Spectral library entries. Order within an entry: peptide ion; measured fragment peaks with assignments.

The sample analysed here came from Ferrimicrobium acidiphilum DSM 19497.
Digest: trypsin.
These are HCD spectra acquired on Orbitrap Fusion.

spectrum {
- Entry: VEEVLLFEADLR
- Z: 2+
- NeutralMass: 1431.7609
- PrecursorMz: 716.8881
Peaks
128.928/0.046
143.477/0.050
173.391/0.799
175.120/0.072 (y1)
183.113/0.057
185.166/0.053 (internal VL-CO)
199.180/0.067 (internal LL-CO)
201.124/0.216 (a2)
213.159/0.086 (internal VL)
227.176/0.089 (internal LL)
229.118/0.303 (b2)
288.203/0.183 (y2)
303.554/0.059
358.162/0.471 (b3)
401.035/0.062
402.148/0.070
412.323/0.067
429.230/0.076
457.230/0.210 (b4)
471.246/0.130 (internal EEVL)
474.273/0.076 (y4)
570.316/0.141 (b5)
584.331/0.108
596.368/0.303
596.700/0.448
597.035/0.220
603.311/0.213 (y5)
683.395/0.082 (b6)
750.381/1.000 (y6)
758.829/0.071
788.978/0.120
789.482/0.196
859.525/0.084
863.465/0.971 (y7)
894.046/0.163
894.547/0.411
918.488/0.078
976.550/0.810 (y8)
1075.615/0.273 (y9)
1204.657/0.470 (y10)
1220.670/0.088
}
Conf.: secure, 99%

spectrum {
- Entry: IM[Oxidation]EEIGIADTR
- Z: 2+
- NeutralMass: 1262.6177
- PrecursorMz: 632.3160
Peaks
116.695/0.042
120.081/0.058
127.376/0.041
128.242/0.041
136.075/0.055
173.128/0.228
173.398/0.456
180.102/0.475
187.108/0.046
195.813/0.043
201.123/0.086
261.127/0.272 (b2)
263.107/0.056
276.167/0.298 (y2)
277.086/0.064 (internal M[Oxidation]E)
390.169/0.075 (b3)
391.189/0.054 (y3)
462.235/0.175 (y4)
519.215/0.304 (b4)
543.781/0.070
575.316/0.081 (y5)
575.777/0.152 (y10++)
600.317/0.287 (precursor-CH4SO++)
687.408/0.286
705.403/0.057
745.425/0.425 (y7)
816.452/0.086
849.431/0.065
874.463/0.312 (y8)
917.495/0.193
985.493/0.094 (y9-H2O)
1003.508/1.000 (y9)
1064.564/0.475
1150.540/0.081 (y10)
}
Conf.: secure, 99%

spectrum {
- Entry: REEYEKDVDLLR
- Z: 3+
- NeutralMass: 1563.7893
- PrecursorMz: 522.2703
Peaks
136.075/0.054 (immonium Y)
139.086/0.012
158.093/0.020 (y1-NH3)
173.388/0.086
173.406/0.028
175.118/0.118 (y1)
183.112/0.015
183.530/0.012
187.108/0.060 (internal DV-CO)
197.128/0.039
199.107/0.026
215.102/0.034 (internal DV)
215.137/0.014
229.118/0.016 (internal DL)
240.134/0.097
268.165/0.046
271.174/0.018 (y2-NH3)
286.149/0.020 (b2)
288.202/0.031 (y2)
330.131/0.017 (internal DVD)
330.172/0.031
380.216/0.093
384.266/0.019 (y3-NH3)
401.287/0.254 (y3)
415.194/0.197 (b3)
415.732/0.041
418.197/0.020 (b6++)
421.245/0.023 (y7-NH3++)
427.205/0.019
429.756/0.190 (y7++)
439.721/0.027
456.481/0.016
458.210/0.017
466.709/0.177 (b7-H2O++)
475.245/0.018
475.715/0.547 (b7++)
485.269/0.018 (y8-H2O++)
502.592/0.027
503.244/0.020
507.925/0.015
511.252/0.100
516.314/0.448 (y4)
516.601/0.335 (precursor-NH3+++)
525.249/0.182 (b8++)
550.264/0.062 (a4)
575.807/0.061 (y9++)
578.258/0.297 (b4)
582.764/0.173 (b9++)
615.384/0.489 (y5)
630.304/0.017 (b10-H2O++)
639.307/0.046 (b10++)
647.334/0.046
659.337/0.057
679.306/0.163 (a5)
681.851/0.031
682.350/0.031
689.283/0.018 (b5-H2O)
690.284/0.030
691.277/0.020
696.343/0.022 (y11-NH3++)
705.366/0.019
707.301/0.932 (b5)
715.407/0.020
718.372/0.023
724.330/0.096
730.411/1.000 (y6)
731.553/0.029
753.380/0.046
759.425/0.135
771.402/0.039
789.435/0.022
830.461/0.053
835.398/0.162 (b6)
858.507/0.146 (y7)
931.521/0.018
933.407/0.027
950.424/0.068 (b7)
1083.657/0.017
}
Conf.: secure, 99%

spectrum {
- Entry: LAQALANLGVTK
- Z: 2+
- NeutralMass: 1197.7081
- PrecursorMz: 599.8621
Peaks
129.102/0.025 (y1-H2O)
130.086/0.016 (y1-NH3)
147.113/0.048 (y1)
155.082/0.026
157.134/0.244 (a2)
172.108/0.053 (internal AQ-CO)
173.391/0.012
182.093/0.028
183.077/0.049
185.129/0.261 (b2)
186.088/0.011 (internal AN)
200.103/0.218 (internal AQ)
202.155/0.027
228.135/0.013 (internal NL)
230.151/0.027 (y2-H2O)
248.161/0.189 (y2)
253.191/0.011
254.114/0.019
256.166/0.018 (internal ALA)
268.167/0.029
271.141/0.125 (internal AQA)
285.157/0.023 (internal NLG)
285.193/0.028 (a3)
295.178/0.021 (b3-H2O)
296.162/0.096 (b3-NH3)
298.214/0.037
299.135/0.049
299.172/0.030 (internal LAN)
313.188/0.374 (b3)
339.164/0.012
339.204/0.047
347.230/0.055 (y3)
356.192/0.024 (internal ANLG)
356.231/0.055 (a4)
366.214/0.021 (b4-H2O)
367.199/0.068 (b4-NH3)
369.251/0.033
370.210/0.011 (internal ALAN)
381.250/0.025
384.225/0.244 (b4)
404.252/0.231 (y4)
408.254/0.036 (y8++)
409.246/0.020
410.241/0.016
426.272/0.014
427.268/0.023
438.236/0.028
452.287/0.037
455.263/0.055
469.313/0.037 (a5)
480.281/0.022 (b5-NH3)
481.243/0.037
483.293/0.014
489.793/0.011
490.286/0.020
490.778/0.013
497.310/0.047 (b5)
498.797/0.655 (y10-H2O++)
507.803/0.038 (y10++)
509.275/0.012
517.336/0.153 (y5)
523.317/0.018
525.802/0.026
534.808/0.020 (y11-NH3++)
539.285/0.013
540.345/0.017
548.314/0.018
551.320/0.030 (b6-NH3)
556.314/0.013
568.348/0.033 (b6)
569.336/0.011
594.329/0.057
614.354/0.038 (y6-NH3)
622.358/0.036
631.379/0.352 (y6)
639.385/0.017
650.365/0.020
651.353/0.034
682.389/0.014 (b7)
684.402/0.014 (y7-H2O)
685.392/0.035 (y7-NH3)
702.417/0.928 (y7)
713.386/0.024
723.405/0.011
749.431/0.026
750.423/0.025
797.489/0.014 (y8-H2O)
798.477/0.014 (y8-NH3)
815.501/0.804 (y8)
850.486/0.012
851.474/0.015
868.519/0.022
869.511/0.022 (y9-NH3)
886.538/1.000 (y9)
996.586/0.029 (y10-H2O)
997.569/0.214 (y10-NH3)
1014.596/0.249 (y10)
1050.598/0.012
1068.607/0.026 (y11-NH3)
1085.633/0.136 (y11)
}
Conf.: secure, 99%